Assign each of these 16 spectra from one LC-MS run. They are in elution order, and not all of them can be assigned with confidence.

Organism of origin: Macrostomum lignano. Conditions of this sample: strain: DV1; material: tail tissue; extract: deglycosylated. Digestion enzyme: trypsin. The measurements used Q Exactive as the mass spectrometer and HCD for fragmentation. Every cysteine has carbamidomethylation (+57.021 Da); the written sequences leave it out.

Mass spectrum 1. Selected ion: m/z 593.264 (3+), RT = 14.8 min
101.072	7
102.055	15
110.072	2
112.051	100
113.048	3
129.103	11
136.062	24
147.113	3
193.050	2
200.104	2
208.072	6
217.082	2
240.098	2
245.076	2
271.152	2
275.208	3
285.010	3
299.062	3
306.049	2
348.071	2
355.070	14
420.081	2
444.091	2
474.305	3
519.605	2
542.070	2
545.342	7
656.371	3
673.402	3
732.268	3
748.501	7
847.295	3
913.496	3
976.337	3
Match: KDDDEEDEEQAAQKK
How sure: strong, 90%
Formula: C70H112N20O34 | Theoretical neutral mass: 1776.7650 Da | Backbone bonds with an ion: 8 of 14 | Measured neutral mass: 1776.770 Da
Ion assignments:
101.072: imm. Q
102.055: imm. E
129.103: y1-H2O
147.113: y1
275.208: y2
474.305: y4
545.342: y5
656.371: y6-NH3
673.402: y6
732.268: b6
847.295: b7
976.337: b8

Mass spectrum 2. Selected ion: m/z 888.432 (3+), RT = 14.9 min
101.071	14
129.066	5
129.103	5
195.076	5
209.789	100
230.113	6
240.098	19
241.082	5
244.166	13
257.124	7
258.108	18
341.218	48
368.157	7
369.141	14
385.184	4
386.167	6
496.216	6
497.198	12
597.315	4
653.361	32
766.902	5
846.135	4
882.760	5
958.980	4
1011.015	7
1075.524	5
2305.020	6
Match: QEQQESQQQQQQQQQKPSQPPK
How sure: strong, 90%
Formula: C108H175N37O42 | Theoretical neutral mass: 2662.2695 Da | Backbone bonds with an ion: 7 of 21 | Measured neutral mass: 2662.274 Da
Ion assignments:
101.071: a1
129.103: y1-H2O
230.113: a2
240.098: b2-H2O
241.082: b2-NH3
244.166: y2
257.124: int(QQ)
258.108: b2
341.218: y3
368.157: b3-H2O
369.141: b3-NH3
385.184: int(QQQ)
386.167: b3
496.216: b4-H2O
497.198: b4-NH3
653.361: y6
882.760: prec-NH3+++
958.980: y16-NH3++
1011.015: y17++
1075.524: y18++

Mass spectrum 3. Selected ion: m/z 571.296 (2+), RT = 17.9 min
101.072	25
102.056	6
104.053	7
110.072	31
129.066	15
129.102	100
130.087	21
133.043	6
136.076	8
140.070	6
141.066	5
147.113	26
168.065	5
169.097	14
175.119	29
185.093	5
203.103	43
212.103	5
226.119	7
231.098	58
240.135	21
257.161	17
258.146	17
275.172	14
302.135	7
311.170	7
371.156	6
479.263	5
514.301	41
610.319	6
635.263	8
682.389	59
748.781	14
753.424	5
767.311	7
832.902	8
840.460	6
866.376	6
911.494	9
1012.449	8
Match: TEASAPAPAAAGK
How sure: very strong, 99%
Formula: C48H80N14O18 | Theoretical neutral mass: 1140.5775 Da | Backbone bonds with an ion: 7 of 12 | Measured neutral mass: 1140.577 Da
Ion assignments:
101.072: int(AG-CO)
102.056: imm. E
129.066: int(AG)
129.102: y1-H2O
130.087: y1-NH3
147.113: y1
169.097: int(AP)
203.103: a2
231.098: b2
240.135: int(APA)
257.161: y3-H2O
258.146: y3-NH3
275.172: y3
302.135: b3
311.170: int(APAA)
371.156: b4-H2O
479.263: int(PAPAAA)
514.301: y6
682.389: y8
753.424: y9
840.460: y10
911.494: y11

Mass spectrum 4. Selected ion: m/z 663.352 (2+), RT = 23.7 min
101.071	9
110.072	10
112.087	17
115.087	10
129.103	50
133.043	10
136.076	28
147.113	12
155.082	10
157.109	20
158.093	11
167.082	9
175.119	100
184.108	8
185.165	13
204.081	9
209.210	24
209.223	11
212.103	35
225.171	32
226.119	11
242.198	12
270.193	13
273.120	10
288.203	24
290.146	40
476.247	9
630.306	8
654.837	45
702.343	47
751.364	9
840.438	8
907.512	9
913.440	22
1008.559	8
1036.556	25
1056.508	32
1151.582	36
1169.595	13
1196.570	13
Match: RIPNGVNGVEDR
How sure: strong, 90%
Formula: C54H92N20O19 | Theoretical neutral mass: 1324.6848 Da | Backbone bonds with an ion: 5 of 11 | Measured neutral mass: 1324.689 Da
Ion assignments:
112.087: imm. R-NH3
157.109: y1-H2O
158.093: y1-NH3
175.119: y1
184.108: int(PN-CO)
212.103: int(PN)
242.198: a2
270.193: b2
273.120: y2-NH3
290.146: y2
654.837: prec-NH3++
907.512: b9
1008.559: a10
1036.556: b10
1056.508: y10
1151.582: b11
1169.595: y11

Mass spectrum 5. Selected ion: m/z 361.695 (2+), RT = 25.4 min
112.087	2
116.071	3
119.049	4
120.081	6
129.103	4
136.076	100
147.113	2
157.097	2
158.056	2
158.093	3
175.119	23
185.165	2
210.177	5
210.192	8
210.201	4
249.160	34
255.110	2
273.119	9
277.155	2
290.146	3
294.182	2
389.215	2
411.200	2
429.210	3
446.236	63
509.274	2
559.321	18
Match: GGVASGFK
How sure: moderate, 70%
Alternatives: anything else, very weak, 30%
Measured neutral mass: 721.375 Da
Ion assignments:
120.081: imm. F
129.103: y1-H2O
147.113: y1
277.155: y2-NH3
294.182: y2
411.200: b6-H2O
429.210: b6
509.274: y5

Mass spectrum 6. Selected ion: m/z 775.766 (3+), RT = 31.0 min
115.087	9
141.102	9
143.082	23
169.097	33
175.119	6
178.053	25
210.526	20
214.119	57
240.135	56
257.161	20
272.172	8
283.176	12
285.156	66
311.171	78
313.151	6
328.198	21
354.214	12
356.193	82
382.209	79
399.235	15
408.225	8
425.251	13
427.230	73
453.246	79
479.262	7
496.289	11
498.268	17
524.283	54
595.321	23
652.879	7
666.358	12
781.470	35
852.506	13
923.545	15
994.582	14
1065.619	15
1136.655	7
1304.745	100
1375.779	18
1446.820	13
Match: AAAAAAAPAAAAAAPAAAAAAPAAAAKPR
How sure: very strong, 99%
Formula: C101H169N33O30 | Theoretical neutral mass: 2324.2713 Da | Backbone bonds with an ion: 19 of 28 | Protein: H15 domain-containing protein (BOX15_Mlig024387g2, A0A267EZY1) | Measured neutral mass: 2324.276 Da
Ion assignments:
115.087: a2
141.102: int(AP-CO)
143.082: b2
169.097: int(AP)
175.119: y1
214.119: b3
240.135: int(AAP)
257.161: a4
272.172: y2
285.156: b4
311.171: int(AAAP)
328.198: a5
356.193: b5
382.209: int(PAAAA)
399.235: a6
427.230: b6
453.246: int(PAAAAA)
498.268: b7
595.321: b8
652.879: y15++
666.358: b9
781.470: y8
852.506: y9
923.545: y10
994.582: y11
1065.619: y12
1136.655: y13
1304.745: y15
1375.779: y16
1446.820: y17

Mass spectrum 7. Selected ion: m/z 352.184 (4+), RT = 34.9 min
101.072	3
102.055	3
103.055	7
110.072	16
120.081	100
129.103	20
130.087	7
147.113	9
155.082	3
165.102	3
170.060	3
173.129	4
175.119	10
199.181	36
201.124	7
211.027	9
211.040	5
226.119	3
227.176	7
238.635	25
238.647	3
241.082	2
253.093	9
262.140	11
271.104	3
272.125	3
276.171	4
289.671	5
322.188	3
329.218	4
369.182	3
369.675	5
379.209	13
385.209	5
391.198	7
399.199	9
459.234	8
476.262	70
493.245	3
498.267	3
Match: FKDIFQEVHDK
How sure: very strong, 99%
Formula: C65H96N16O19 | Theoretical neutral mass: 1404.7038 Da | Backbone bonds with an ion: 6 of 10 | Measured neutral mass: 1404.707 Da
Ion assignments:
101.072: imm. Q
102.055: imm. E
110.072: imm. H
120.081: imm. F
129.103: y1-H2O
130.087: y1-NH3
147.113: y1
262.140: y2
276.171: b2
369.182: y6-H2O++
369.675: y6-NH3++
391.198: b3
399.199: y3
498.267: y4

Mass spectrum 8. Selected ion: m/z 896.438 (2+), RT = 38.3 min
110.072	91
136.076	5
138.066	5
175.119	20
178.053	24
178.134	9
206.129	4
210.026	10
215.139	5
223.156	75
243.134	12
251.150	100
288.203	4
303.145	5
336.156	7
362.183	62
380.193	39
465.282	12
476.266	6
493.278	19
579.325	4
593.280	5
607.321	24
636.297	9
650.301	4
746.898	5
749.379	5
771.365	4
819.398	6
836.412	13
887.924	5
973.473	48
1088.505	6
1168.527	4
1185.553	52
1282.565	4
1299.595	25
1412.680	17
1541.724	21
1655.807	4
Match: HLEINPDHSICGMLR
How sure: very strong, 99%
Formula: C75H122N24O23S2 | Theoretical neutral mass: 1790.8556 Da | Backbone bonds with an ion: 12 of 14 | Measured neutral mass: 1790.861 Da
Ion assignments:
110.072: imm. H
175.119: y1
215.139: int(LE-CO)
223.156: a2
243.134: int(LE)
251.150: b2
288.203: y2
362.183: b3-H2O
380.193: b3
465.282: a4
476.266: y4
493.278: b4
579.325: a5
593.280: y10++
607.321: b5
636.297: y5
650.301: y11++
749.379: y6
771.365: y13++
819.398: b7
836.412: y7
887.924: prec-NH3++
973.473: y8
1088.505: y9
1168.527: y10-NH3
1185.553: y10
1282.565: y11-NH3
1299.595: y11
1412.680: y12
1541.724: y13

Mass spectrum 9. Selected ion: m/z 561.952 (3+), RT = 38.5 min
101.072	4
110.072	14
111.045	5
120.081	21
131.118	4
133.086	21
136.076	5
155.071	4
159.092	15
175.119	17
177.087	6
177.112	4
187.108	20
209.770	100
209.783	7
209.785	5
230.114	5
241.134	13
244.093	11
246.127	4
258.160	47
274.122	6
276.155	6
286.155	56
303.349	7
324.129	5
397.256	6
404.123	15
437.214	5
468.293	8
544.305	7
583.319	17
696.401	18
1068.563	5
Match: ICDQVSDAVLDAHLK
How sure: strong, 90%
Formula: C71H118N20O25S | Theoretical neutral mass: 1682.8298 Da | Backbone bonds with an ion: 6 of 14 | Measured neutral mass: 1682.834 Da
Ion assignments:
101.072: imm. Q
110.072: imm. H
246.127: a2
274.122: b2
397.256: y3
468.293: y4
583.319: y5
696.401: y6
1068.563: y10

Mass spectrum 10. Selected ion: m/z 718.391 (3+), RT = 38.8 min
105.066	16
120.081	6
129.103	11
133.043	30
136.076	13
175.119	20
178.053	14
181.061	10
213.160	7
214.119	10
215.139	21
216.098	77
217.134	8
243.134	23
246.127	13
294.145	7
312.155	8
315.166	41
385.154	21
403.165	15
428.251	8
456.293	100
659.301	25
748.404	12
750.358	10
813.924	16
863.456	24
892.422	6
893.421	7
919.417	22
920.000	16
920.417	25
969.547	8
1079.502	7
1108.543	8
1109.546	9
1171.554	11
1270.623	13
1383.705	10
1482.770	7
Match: SQVIVMAATNRPNSIDPALR
How sure: strong, 90%
Formula: C91H157N29O29S | Theoretical neutral mass: 2152.1423 Da | Backbone bonds with an ion: 7 of 19 | Measured neutral mass: 2152.151 Da
Ion assignments:
175.119: y1
213.160: int(VI)
216.098: b2
315.166: b3
428.251: b4
456.293: y4
748.404: y14++
813.924: y15++
863.456: y16++
920.000: y17++

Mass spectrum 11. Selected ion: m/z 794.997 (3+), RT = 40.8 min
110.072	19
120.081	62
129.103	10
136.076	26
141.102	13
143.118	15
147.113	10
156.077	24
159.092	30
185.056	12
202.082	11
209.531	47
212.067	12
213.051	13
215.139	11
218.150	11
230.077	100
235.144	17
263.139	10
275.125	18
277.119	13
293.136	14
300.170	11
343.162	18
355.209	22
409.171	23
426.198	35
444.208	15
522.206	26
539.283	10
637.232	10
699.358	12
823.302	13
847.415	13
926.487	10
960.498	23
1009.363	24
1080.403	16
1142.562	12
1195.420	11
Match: DNLTLWTSEQDAGEDADGGDHH
How sure: very strong, 99%
Formula: C97H139N29O42 | Theoretical neutral mass: 2381.9632 Da | Backbone bonds with an ion: 11 of 21 | Protein: 14-3-3 domain-containing protein (BOX15_Mlig017350g1, A0A267FUW4) | Measured neutral mass: 2381.969 Da
Ion assignments:
110.072: imm. H
156.077: y1
159.092: imm. W
202.082: a2
212.067: b2-H2O
213.051: b2-NH3
215.139: int(LT)
230.077: b2
275.125: y2-H2O
293.136: y2
300.170: int(LW)
343.162: b3
426.198: b4-H2O
444.208: b4
522.206: y5
539.283: b5-H2O
637.232: y6
823.302: y8
1009.363: y10
1080.403: y11
1195.420: y12

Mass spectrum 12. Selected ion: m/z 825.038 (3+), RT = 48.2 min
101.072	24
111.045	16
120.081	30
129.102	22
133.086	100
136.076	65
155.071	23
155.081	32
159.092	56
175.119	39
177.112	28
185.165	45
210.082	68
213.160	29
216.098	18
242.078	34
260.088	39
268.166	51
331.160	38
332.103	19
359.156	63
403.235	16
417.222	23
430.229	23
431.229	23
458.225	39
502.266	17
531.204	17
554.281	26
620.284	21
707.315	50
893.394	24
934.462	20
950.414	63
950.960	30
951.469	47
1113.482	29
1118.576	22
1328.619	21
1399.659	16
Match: LVDSPCCIVTSQYGWSANMER
How sure: strong, 90%
Formula: C104H161N29O35S3 | Theoretical neutral mass: 2472.0872 Da | Backbone bonds with an ion: 7 of 20 | Measured neutral mass: 2472.092 Da
Ion assignments:
101.072: imm. Q
136.076: imm. Y
159.092: imm. W
175.119: y1
185.165: a2
213.160: b2
531.204: int(PCCI)
620.284: y5
707.315: y6
893.394: y7
950.414: y8
1113.482: y9
Further peaks fit a co-eluting peptide: GSDVVIPGLYAAGEAACVSVHGANR, 3+, precursor 824.08. Ions: b3 260.088, b4 359.156, y4 417.222, b5 458.225, y5 554.281

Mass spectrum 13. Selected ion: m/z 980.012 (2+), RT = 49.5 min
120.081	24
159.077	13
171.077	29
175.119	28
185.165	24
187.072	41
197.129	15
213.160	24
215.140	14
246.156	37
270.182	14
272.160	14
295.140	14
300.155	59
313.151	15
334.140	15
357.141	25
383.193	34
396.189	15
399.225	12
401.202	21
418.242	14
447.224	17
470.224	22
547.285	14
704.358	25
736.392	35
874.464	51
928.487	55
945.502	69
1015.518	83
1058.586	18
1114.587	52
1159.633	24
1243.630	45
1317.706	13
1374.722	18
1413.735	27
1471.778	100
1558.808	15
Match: DAITSPGGTTIAGLSELEAR
How sure: strong, 90%
Formula: C82H139N23O32 | Theoretical neutral mass: 1957.9956 Da | Backbone bonds with an ion: 13 of 19 | Measured neutral mass: 1958.009 Da
Ion assignments:
159.077: a2
175.119: y1
187.072: b2
197.129: int(IT-H2O)
215.140: int(IT)
246.156: y2
272.160: a3
300.155: b3
313.151: int(PGGT)
383.193: b4-H2O
399.225: int(ITSP)
401.202: b4
470.224: b5-H2O
704.358: y6
736.392: y15++
874.464: y8
945.502: y9
1058.586: y10
1159.633: y11
1317.706: y13
1374.722: y14
1471.778: y15
1558.808: y16

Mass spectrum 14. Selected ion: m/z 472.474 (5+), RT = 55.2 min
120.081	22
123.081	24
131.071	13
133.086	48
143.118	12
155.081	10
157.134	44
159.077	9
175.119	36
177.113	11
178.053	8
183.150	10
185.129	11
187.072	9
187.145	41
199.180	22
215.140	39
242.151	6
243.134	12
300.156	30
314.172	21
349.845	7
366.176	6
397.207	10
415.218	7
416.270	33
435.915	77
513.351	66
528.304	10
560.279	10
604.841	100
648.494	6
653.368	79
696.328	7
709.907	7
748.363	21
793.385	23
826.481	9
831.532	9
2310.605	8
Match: TLIEALDAIIPPERPTDKPLR
How sure: strong, 90%
Formula: C106H180N28O32 | Theoretical neutral mass: 2357.3318 Da | Backbone bonds with an ion: 8 of 20 | Measured neutral mass: 2357.334 Da
Ion assignments:
157.134: int(AL-CO)
159.077: int(DA-CO)
175.119: y1
185.129: int(AL)
187.072: int(DA)
187.145: a2
215.140: b2
243.134: int(IE)
300.156: int(ALD)
314.172: int(IEA)
435.915: y11+++
513.351: y4
528.304: b5
604.841: y10++
653.368: y11++
696.328: int(PERPTD)
709.907: y12++
826.481: y7

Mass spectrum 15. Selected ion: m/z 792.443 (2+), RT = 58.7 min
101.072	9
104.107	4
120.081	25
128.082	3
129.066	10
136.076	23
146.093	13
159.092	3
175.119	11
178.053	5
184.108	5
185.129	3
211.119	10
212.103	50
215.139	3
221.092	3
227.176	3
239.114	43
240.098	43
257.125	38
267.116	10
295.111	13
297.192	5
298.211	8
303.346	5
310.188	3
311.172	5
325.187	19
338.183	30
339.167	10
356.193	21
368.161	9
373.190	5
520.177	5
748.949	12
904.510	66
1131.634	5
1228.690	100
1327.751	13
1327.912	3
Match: QQVPNIPFQMLLR
How sure: strong, 90%
Formula: C72H118N20O18S | Theoretical neutral mass: 1582.8654 Da | Backbone bonds with an ion: 5 of 12 | Measured neutral mass: 1582.871 Da
Ion assignments:
101.072: a1
120.081: imm. F
175.119: y1
184.108: int(PN-CO)
212.103: int(PN)
227.176: int(LL)
239.114: b2-H2O
240.098: b2-NH3
257.125: b2
311.172: int(VPN)
325.187: int(QVP)
338.183: b3-H2O
339.167: b3-NH3
356.193: b3
373.190: int(PFQ)
904.510: y7
1131.634: y9
1228.690: y10
1327.751: y11

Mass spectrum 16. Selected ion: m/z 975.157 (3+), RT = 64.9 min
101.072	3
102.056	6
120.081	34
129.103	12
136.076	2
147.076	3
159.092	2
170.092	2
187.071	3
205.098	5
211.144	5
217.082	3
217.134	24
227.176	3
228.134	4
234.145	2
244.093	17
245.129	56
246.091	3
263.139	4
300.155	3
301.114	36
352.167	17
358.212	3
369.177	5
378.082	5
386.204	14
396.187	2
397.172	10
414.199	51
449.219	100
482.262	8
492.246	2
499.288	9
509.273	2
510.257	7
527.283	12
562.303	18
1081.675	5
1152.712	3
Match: unidentified
Measured neutral mass: 2922.449 Da